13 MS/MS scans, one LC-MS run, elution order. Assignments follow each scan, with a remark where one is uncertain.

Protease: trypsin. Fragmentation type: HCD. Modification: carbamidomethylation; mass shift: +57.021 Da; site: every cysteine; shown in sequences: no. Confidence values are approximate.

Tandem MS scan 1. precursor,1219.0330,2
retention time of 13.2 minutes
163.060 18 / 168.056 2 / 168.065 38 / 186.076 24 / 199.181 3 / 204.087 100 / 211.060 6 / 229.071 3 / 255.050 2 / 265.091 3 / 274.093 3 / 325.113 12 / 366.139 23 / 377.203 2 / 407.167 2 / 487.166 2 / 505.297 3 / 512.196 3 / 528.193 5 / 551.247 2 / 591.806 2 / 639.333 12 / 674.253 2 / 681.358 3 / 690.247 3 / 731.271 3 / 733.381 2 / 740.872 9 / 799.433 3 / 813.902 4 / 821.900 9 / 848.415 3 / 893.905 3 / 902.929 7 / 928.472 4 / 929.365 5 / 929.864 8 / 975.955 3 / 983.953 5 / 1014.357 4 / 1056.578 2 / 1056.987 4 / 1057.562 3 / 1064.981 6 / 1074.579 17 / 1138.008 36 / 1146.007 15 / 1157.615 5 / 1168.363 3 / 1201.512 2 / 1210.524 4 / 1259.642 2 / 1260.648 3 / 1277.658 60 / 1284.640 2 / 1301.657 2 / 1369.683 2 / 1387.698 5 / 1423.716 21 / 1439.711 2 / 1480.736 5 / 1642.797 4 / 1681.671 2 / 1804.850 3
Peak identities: y3 +TEK 377.203, y4 +K 505.297, y6 +NN 733.381, y7 +D 848.415, b7 799.433, b8 +E 928.472, b6-NH3 681.358, a2 199.181, ox HexNAc-2H2O 168.065, ox HexNAc-H2O 186.076, ox HexNAc 204.087, ox HexHexNAc 366.139, ox HexHexNAcFuc 512.196, ox Hex2HexNAc 528.193, Y1 2+ 639.333, Y2 2+ 740.872, Y2+Fuc 2+ 813.902, Y3 2+ 821.900, Y4 2+ 902.929, Y5 2+ 983.953, Y0 1074.579, Y1 1277.658, Y1+Fuc 1423.716, Y2 1480.736, Y3 1642.797, Y4 1804.850
Sequences that fit:
1) LIDNN[Glycan:HexNAc2Hex5Fuc1]KTEK (0.90)

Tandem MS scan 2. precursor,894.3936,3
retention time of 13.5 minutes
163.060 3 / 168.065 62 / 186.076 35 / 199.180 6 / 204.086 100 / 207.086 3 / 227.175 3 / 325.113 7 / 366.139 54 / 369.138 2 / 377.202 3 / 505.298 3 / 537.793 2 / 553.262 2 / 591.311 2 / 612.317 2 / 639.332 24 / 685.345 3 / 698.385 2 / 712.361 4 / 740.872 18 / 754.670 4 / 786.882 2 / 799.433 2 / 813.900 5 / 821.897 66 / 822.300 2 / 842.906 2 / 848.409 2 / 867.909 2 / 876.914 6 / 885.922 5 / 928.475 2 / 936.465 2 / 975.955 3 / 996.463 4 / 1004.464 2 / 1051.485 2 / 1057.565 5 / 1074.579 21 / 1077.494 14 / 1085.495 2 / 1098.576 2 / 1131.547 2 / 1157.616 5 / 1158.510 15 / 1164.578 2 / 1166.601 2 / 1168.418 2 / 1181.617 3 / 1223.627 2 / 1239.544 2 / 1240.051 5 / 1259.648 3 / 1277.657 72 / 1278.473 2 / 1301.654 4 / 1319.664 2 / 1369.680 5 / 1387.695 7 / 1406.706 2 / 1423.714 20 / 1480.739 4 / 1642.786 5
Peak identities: y3 +TEK 377.202, y4 +K 505.298, y7 +DNN 848.409, b2 +LI 227.175, b6 698.385, b7 +T 799.433, b8 +E 928.475, b5-NH3 553.262, a2 199.180, ox HexNAc-2H2O 168.065, ox HexNAc-H2O 186.076, ox HexNAc 204.086, ox HexHexNAc 366.139, Y0 2+ 537.793, Y1 2+ 639.332, Y1+Fuc 2+ 712.361, Y2 2+ 740.872, Y2+Fuc 2+ 813.900, Y3 2+ 821.897, Y0 1074.579, Y1 1277.657, Y1+Fuc 1423.714, Y2 1480.739, Y3 1642.786
Sequences that fit:
1) LIDNN[Glycan:HexNAc4Hex4Fuc1]KTEK (0.90)

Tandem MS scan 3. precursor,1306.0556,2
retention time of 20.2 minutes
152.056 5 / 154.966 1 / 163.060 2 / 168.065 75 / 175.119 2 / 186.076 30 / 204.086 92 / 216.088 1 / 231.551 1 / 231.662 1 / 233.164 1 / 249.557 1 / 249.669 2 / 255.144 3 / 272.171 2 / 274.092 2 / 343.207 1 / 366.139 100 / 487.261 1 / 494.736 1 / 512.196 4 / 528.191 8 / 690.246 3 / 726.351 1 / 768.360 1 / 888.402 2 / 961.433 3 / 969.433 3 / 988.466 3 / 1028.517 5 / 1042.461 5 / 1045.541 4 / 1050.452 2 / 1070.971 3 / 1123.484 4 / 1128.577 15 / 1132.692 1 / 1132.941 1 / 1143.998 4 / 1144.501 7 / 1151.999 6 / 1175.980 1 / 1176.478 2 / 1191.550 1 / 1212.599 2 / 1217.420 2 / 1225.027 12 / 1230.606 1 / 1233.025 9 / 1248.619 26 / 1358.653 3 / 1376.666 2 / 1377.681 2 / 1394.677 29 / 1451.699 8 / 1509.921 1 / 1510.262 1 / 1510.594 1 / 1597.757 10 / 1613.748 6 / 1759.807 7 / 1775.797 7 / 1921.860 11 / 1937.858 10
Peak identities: y1 +R 175.119, y2 +P 272.171, y3 +A 343.207, y5 +GS 487.261, y2-NH3 255.144, y8-NH3 768.360, a2 233.164, ox HexNAc-2H2O 168.065, ox HexNAc-H2O 186.076, ox HexNAc 204.086, ox HexHexNAc 366.139, ox HexHexNAcFuc 512.196, ox Hex2HexNAc 528.191, Y2 2+ 726.351, Y4 2+ 888.402, Y5 2+ 969.433, Y0 1045.541, Y1 1248.619, Y1+Fuc 1394.677, Y2 1451.699, Y2+Fuc 1597.757, Y3 1613.748, Y4 1775.797, Y5 1937.858
Sequences that fit:
1) FLPSNGSAPR carrying about 1566 Da of N-glycan of unsettled composition (0.90)

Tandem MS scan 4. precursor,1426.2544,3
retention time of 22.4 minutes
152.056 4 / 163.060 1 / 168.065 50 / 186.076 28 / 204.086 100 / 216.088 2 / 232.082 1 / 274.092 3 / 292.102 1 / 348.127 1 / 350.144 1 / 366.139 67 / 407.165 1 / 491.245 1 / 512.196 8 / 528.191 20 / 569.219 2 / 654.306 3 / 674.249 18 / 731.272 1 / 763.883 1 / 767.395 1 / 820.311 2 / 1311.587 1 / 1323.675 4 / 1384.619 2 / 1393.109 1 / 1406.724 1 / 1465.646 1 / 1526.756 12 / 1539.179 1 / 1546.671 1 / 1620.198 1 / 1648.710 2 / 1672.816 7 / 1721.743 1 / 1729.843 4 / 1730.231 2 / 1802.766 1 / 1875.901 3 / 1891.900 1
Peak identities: y4 491.245, y5 +Y 654.306, y6 +L 767.395, ox HexNAc-2H2O 168.065, ox HexNAc-H2O 186.076, ox HexNAc 204.086, ox NeuAc-H2O 274.092, ox NeuAc 292.102, ox HexHexNAc 366.139, ox HexHexNAcFuc 512.196, ox Hex2HexNAc 528.191, Y1 2+ 763.883, Y0 1323.675, Y1 1526.756, Y1+Fuc 1672.816, Y2 1729.843, Y2+Fuc 1875.901, Y3 1891.900
Sequences that fit:
1) IVN[Glycan:HexNAc6Hex8Fuc1NeuAc1]ETLYENTK with an M+1 precursor (0.90)

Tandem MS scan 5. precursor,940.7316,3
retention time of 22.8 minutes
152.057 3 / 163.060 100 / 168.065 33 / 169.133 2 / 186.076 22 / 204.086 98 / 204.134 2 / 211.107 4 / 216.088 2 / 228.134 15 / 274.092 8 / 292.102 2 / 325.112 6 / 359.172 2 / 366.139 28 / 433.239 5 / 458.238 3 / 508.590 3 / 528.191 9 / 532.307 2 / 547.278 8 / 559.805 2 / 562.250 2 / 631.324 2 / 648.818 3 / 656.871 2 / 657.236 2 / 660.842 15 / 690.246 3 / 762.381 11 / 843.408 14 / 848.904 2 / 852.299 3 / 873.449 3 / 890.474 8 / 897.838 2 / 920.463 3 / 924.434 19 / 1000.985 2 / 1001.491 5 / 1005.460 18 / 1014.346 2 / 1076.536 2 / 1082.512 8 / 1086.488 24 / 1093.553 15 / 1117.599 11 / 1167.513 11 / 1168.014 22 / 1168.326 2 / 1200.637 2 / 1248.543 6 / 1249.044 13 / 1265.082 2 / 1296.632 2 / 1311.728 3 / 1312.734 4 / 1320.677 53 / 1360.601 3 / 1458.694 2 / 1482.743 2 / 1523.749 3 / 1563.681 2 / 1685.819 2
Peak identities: y2 +GK 204.134, y4 +TQ 433.239, y5 +V 532.307, y8 +PFN 890.474, b2 +VQ 228.134, y8-NH3 873.449, b2-NH3 211.107, ox HexNAc-2H2O 168.065, ox HexNAc-H2O 186.076, ox HexNAc 204.086, ox HexHexNAc 366.139, Y2 3+ 508.590, ox Hex2HexNAc 528.191, Y1 2+ 660.842, Y2 2+ 762.381, Y3 2+ 843.408, Y4 2+ 924.434, Y5 2+ 1005.460, Y0 1117.599, Y1 1320.677, Y2 1523.749, Y3 1685.819, internal-PFN 359.172, internal-PFNV 458.238
Sequences that fit:
1) VQPFNVTQGK, glycosylated (about 1703 Da of glycan, composition uncertain) (0.90)

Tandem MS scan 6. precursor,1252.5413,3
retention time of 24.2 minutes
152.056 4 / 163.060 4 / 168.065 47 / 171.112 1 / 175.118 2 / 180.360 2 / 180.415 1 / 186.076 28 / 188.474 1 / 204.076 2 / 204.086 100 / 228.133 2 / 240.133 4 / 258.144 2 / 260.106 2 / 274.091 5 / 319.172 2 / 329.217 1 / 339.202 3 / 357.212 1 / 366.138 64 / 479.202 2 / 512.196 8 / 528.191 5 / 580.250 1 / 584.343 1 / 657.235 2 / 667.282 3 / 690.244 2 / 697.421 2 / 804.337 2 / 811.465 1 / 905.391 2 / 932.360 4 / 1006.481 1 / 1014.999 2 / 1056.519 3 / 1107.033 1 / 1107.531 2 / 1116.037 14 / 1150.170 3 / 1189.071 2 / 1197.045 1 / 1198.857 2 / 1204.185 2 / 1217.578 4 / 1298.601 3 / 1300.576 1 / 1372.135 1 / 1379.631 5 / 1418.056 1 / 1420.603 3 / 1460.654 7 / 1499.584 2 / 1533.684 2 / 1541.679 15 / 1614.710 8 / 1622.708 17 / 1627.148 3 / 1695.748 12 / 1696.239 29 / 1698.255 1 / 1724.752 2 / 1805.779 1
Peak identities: y1 +R 175.118, y4 +GSC 479.202, y5 +T 580.250, y6 +S 667.282, y7 +H 804.337, y8 +T 905.391, b2 +VA 171.112, b3 +S 258.144, b4 +V 357.212, b6 +IN 584.343, b7 +I 697.421, b8 +N 811.465, y14-NH3 1541.679, b3-H2O 240.133, b4-H2O 339.202, a4 329.217, ox HexNAc-2H2O 168.065, ox HexNAc-H2O 186.076, ox HexNAc 204.086, ox HexHexNAc 366.138, ox HexHexNAcFuc 512.196, ox Hex2HexNAc 528.191, Y1 2+ 1116.037, Y1+Fuc 2+ 1189.071, Y2 2+ 1217.578, Y3 2+ 1298.601, Y4 2+ 1379.631, Y5 2+ 1460.654, internal-IN 228.133
Sequences that fit:
1) VASVININPNTTHSTGSCR plus an N-glycan near 1728 Da; its composition is open (0.90)

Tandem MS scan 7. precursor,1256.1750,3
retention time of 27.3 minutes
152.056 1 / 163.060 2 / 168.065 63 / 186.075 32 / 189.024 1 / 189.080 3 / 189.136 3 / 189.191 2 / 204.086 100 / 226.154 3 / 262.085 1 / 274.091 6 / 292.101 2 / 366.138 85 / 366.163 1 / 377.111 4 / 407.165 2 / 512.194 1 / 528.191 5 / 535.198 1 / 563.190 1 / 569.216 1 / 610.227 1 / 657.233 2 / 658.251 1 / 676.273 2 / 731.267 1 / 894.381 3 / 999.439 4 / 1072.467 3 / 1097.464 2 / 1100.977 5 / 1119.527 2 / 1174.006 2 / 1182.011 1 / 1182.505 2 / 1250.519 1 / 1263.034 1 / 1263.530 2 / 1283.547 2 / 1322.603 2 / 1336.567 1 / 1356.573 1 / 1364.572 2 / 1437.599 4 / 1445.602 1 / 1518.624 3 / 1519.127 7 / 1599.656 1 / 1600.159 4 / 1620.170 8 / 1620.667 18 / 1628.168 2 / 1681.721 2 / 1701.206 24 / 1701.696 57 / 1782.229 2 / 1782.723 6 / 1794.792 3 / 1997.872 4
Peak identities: y8 894.381, y10 +PK 1119.527, b2 +TC 262.085, b3 +D 377.111, b4 +W 563.190, b5 +L 676.273, y3-NH3 2+ 189.080, a4 535.198, ox HexNAc-2H2O 168.065, ox HexNAc-H2O 186.075, ox HexNAc 204.086, ox HexHexNAc 366.138, ox HexHexNAcFuc 512.194, ox Hex2HexNAc 528.191, Y1 2+ 999.439, Y1+Fuc 2+ 1072.467, Y2 2+ 1100.977, Y2+Fuc 2+ 1174.006, Y3 2+ 1182.011, Y4 2+ 1263.034, Y0 1794.792, Y1 1997.872, internal-PK 226.154, Y3 2+ 13C 1182.505, Y4 2+ 13C 1263.530
Sequences that fit:
1) TCDWLPKPNMSASCK with an N-glycan of about 1972 Da, composition not settled (0.90)

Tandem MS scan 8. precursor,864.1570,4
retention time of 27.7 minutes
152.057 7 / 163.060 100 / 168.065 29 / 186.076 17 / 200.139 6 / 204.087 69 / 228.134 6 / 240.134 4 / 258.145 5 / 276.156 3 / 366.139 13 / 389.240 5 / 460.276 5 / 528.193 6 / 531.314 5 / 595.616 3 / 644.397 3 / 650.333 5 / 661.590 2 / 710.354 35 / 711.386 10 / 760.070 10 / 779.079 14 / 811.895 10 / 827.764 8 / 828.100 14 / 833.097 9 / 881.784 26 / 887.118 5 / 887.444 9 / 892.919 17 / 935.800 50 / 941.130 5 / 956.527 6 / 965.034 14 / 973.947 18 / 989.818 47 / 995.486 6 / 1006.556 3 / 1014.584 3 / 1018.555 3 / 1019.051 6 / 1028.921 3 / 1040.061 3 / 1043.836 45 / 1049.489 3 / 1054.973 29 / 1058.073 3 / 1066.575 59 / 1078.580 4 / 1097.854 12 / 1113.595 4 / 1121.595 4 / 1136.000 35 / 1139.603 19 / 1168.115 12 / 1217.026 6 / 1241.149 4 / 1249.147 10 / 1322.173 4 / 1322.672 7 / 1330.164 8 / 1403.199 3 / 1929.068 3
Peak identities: y2 +EK 276.156, y3 +L 389.240, y4 +A 460.276, y5 +A 531.314, y6 +L 644.397, y9 +QEI 1014.584, b2 +NL 228.134, y2-H2O 258.145, a2 200.139, ox HexNAc-2H2O 168.065, ox HexNAc-H2O 186.076, ox HexNAc 204.087, ox HexHexNAc 366.139, ox Hex2HexNAc 528.193, Y1 3+ 711.386, Y1+Fuc 3+ 760.070, Y2 3+ 779.079, Y2+Fuc 3+ 827.764, Y3 3+ 833.097, Y4 3+ 887.118, Y5 3+ 941.130, Y0 2+ 965.034, Y1 2+ 1066.575, Y1+Fuc 2+ 1139.603, Y2 2+ 1168.115, Y2+Fuc 2+ 1241.149, Y3 2+ 1249.147, Y4 2+ 1330.164, Y0 1929.068, Y2+Fuc 3+ 13C 828.100
Sequences that fit:
1) NLEKN[Glycan:HexNAc2Hex6Fuc1]STKQEILAALEK (0.90)

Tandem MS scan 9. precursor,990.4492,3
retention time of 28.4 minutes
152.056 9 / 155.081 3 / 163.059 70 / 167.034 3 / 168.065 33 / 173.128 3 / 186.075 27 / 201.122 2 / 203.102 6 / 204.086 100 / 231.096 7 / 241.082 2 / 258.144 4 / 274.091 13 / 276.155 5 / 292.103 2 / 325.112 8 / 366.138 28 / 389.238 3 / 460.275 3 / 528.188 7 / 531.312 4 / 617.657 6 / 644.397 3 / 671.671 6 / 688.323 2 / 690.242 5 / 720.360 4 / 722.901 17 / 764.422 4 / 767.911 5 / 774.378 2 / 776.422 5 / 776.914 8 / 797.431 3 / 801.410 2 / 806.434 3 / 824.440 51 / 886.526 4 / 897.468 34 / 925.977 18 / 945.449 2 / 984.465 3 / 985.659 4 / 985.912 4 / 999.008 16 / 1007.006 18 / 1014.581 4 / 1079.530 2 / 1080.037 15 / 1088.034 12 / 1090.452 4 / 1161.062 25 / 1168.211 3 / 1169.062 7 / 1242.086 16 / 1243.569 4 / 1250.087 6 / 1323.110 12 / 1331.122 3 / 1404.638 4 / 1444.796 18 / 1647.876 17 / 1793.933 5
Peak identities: y2 +EK 276.155, y3 +L 389.238, y4 +A 460.275, y5 +A 531.312, y6 +L 644.397, y8 +EI 886.526, y9 +Q 1014.581, b6 688.323, b7 +I 801.410, y2-H2O 258.144, b8-NH3 897.468, ox HexNAc-2H2O 168.065, ox HexNAc-H2O 186.075, ox HexNAc 204.086, ox HexHexNAc 366.138, ox Hex2HexNAc 528.188, Y2 3+ 617.657, Y3 3+ 671.671, Y0 2+ 722.901, Y1 2+ 824.440, Y2 2+ 925.977, Y2+Fuc 2+ 999.008, Y3 2+ 1007.006, Y4 2+ 1088.034, Y5 2+ 1169.062, Y0 1444.796, Y1 1647.876, Y1+Fuc 1793.933
Sequences that fit:
1) NSTKQEILAALEK, glycosylated (about 1525 Da of glycan, composition uncertain) (0.90)

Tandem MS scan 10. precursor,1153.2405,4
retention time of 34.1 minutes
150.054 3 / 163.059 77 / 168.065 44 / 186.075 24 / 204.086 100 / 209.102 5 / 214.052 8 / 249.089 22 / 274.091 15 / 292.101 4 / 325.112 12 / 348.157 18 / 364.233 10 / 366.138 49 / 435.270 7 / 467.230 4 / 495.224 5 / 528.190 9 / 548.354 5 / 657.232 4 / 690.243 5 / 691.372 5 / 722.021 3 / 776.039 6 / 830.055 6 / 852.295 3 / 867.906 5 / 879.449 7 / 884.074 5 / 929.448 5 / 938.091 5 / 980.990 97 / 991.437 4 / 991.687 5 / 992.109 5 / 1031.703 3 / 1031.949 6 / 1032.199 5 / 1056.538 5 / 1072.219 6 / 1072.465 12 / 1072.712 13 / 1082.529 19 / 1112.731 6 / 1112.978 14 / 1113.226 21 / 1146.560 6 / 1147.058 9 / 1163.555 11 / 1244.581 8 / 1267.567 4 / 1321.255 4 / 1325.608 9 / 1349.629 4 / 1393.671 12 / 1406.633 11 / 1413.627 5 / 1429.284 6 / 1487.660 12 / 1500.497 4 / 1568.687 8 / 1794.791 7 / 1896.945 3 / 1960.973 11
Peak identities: no assignments
Sequences that fit: unidentified

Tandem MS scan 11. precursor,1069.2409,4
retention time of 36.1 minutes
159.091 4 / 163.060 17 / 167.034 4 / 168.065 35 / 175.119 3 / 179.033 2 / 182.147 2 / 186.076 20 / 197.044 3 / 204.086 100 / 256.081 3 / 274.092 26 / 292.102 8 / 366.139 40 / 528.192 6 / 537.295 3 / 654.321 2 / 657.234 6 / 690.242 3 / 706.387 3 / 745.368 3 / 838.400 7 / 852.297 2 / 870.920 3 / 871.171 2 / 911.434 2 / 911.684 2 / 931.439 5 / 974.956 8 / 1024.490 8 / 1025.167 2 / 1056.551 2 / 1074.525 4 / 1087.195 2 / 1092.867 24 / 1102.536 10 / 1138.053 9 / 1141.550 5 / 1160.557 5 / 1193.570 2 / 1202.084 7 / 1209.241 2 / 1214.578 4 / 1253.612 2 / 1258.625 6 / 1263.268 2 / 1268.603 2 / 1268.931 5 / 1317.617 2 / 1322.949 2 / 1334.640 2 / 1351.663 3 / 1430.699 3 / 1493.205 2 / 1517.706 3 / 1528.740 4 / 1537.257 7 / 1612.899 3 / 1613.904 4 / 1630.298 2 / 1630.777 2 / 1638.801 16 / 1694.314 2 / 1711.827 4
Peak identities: y1 +R 175.119, y6 706.387, y9 2+ +PNR 537.295, y13 2+ 745.368, y15 2+ +GE 838.400, y16 2+ +W 931.439, y17 2+ +S 974.956, y18 2+ +V 1024.490, y20 2+ +GV 1102.536, y21 2+ +A 1138.053, y22 2+ +Q 1202.084, y23 2+ +L 1258.625, y24 2+ +W 1351.663, y26 2+ +GT 1430.699, y9-NH3 1056.551, y22-NH3 2+ 1193.570, b6-NH3 654.321, ox HexNAc-2H2O 168.065, ox HexNAc-H2O 186.076, ox HexNAc 204.086, ox HexHexNAc 366.139, ox Hex2HexNAc 528.192, Y0 3+ 1025.167, Y1 3+ 1092.867, Y1+Fuc 3+ 1141.550, Y2 3+ 1160.557, Y2+Fuc 3+ 1209.241, Y3 3+ 1214.578, Y4 3+ 1268.603, Y0 2+ 1537.257, Y1 2+ 1638.801, Y1+Fuc 2+ 1711.827, W immonium 159.091, Y4 3+ 13C 1268.931
Sequences that fit:
1) VNGTWLQAGVVSWGEGCAQPNRPGIYTR, glycosylated (about 1200 Da of glycan, composition uncertain) (0.90)

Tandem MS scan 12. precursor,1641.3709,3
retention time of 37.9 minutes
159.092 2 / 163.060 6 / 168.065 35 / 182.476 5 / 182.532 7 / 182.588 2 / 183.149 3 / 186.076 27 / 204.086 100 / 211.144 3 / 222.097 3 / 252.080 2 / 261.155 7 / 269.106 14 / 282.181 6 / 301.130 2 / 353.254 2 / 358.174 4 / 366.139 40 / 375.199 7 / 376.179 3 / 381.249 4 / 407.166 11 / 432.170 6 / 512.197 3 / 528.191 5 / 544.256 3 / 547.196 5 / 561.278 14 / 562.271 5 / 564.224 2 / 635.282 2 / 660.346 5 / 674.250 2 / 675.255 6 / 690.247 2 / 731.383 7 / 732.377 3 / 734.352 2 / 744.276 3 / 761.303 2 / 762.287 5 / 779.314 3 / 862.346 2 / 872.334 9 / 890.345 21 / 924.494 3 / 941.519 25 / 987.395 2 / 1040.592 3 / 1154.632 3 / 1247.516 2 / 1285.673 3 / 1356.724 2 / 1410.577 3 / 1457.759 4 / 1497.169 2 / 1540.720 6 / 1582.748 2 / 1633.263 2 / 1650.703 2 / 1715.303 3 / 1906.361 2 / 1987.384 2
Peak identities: y3 +GGK 261.155, y4 +N 375.199, y5 +W 561.278, y6 +V 660.346, y7 +A 731.383, y9 +PI 941.519, y10 +V 1040.592, y11 +N 1154.632, y12 +M 1285.673, y14 +TA 1457.759, b2 +MH 269.106, b3 +Y 432.170, b4 +D 547.196, b5 +Q 675.255, b6 +S 762.287, b7 +Q 890.345, b8 +P 987.395, b10 +PY 1247.516, b11 +Y 1410.577, y4-NH3 358.174, y5-NH3 544.256, y9-NH3 924.494, b6-H2O 744.276, b7-H2O 872.334, a7 862.346, ox HexNAc-2H2O 168.065, ox HexNAc-H2O 186.076, ox HexNAc 204.086, ox HexHexNAc 366.139, ox HexHexNAcFuc 512.197, ox Hex2HexNAc 528.191, Y0 2+ 1540.720, Y1+Fuc 2+ 1715.303, internal-PI-CO 183.149, internal-PI 211.144, internal-PIA 282.181, internal-HY 301.130, internal-VPIA 381.249, internal-PPYYN 635.282, internal-PPYYNV 734.352, W immonium 159.092
Sequences that fit:
1) MHYDQSQPPYYNVTAMNVPIAVWNGGK with an N-glycan of about 1841 Da, composition not settled, taking the precursor as the M+1 isotope peak (0.90)

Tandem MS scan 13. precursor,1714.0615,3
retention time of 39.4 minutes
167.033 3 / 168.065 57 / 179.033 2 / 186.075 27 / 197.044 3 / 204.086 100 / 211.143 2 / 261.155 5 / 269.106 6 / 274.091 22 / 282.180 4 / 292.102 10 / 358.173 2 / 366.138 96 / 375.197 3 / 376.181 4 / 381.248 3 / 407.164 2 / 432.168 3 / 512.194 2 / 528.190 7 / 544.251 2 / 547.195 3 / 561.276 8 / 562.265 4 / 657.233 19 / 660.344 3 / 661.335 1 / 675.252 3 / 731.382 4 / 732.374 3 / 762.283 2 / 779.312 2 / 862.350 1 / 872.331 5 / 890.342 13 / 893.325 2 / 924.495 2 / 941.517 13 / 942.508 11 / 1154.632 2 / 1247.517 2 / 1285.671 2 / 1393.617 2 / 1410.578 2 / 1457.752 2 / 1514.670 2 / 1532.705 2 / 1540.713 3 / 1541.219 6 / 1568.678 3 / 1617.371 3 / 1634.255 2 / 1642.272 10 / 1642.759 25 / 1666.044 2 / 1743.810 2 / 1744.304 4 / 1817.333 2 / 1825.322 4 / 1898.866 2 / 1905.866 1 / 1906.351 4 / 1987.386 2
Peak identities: y3 +GGK 261.155, y4 +N 375.197, y5 +W 561.276, y6 +V 660.344, y7 +A 731.382, y9 +PI 941.517, y11 +NV 1154.632, y12 +M 1285.671, y14 +TA 1457.752, b2 +MH 269.106, b3 +Y 432.168, b4 +D 547.195, b5 +Q 675.252, b6 +S 762.283, b7 +Q 890.342, b10 +PPY 1247.517, b11 +Y 1410.578, y4-NH3 358.173, y5-NH3 544.251, y9-NH3 924.495, b7-H2O 872.331, a7 862.350, ox HexNAc-2H2O 168.065, ox HexNAc-H2O 186.075, ox HexNAc 204.086, ox NeuAc-H2O 274.091, ox NeuAc 292.102, ox HexHexNAc 366.138, ox HexHexNAcFuc 512.194, ox Hex2HexNAc 528.190, ox HexHexNAcNeuAc 657.233, Y0 2+ 1540.713, Y1 2+ 1642.272, Y2 2+ 1743.810, internal-PI 211.143, internal-PIA 282.180, internal-VPIA 381.248, Y0 2+ 13C 1541.219, Y2 2+ 13C 1744.304
Sequences that fit:
1) MHYDQSQPPYYN[Glycan:HexNAc4Hex5Fuc1NeuAc1]VTAMNVPIAVWNGGK (0.90)